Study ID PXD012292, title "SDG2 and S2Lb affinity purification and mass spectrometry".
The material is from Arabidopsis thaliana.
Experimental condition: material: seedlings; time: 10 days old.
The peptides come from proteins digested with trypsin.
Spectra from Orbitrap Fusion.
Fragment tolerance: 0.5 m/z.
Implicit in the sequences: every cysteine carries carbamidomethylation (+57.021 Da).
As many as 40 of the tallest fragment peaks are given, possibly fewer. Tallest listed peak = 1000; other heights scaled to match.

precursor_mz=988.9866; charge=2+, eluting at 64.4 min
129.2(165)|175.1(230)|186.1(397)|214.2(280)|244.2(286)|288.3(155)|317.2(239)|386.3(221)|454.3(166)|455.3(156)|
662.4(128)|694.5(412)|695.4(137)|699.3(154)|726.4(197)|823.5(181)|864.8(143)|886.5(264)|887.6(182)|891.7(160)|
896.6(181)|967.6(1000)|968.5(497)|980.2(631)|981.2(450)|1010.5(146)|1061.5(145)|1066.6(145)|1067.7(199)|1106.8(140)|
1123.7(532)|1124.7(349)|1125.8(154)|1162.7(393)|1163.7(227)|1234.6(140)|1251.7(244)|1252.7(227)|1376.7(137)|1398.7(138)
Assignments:
244.2 → y2 +PK
726.4 → y7
886.5 → y8 +C
1162.7 → y10 +YL
1376.7 → y12 +DV
1251.7 → b10
129.2 → y1-H2O
699.3 → b6-NH3
1234.6 → b10-NH3
214.2 → a2
454.3 → y4 or b4-H2O
980.2 → p-H2O++
887.6 → y8 13C
1163.7 → y10 13C
1252.7 → b10 13C
Ranking:
1) QITEEDVYLCTGNPLPK 90%
Modifications: only the fixed ones; Mass error: +1.3 ppm; Backbone bonds with an ion: 5 of 16; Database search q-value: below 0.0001; Observed mass: 1975.959 Da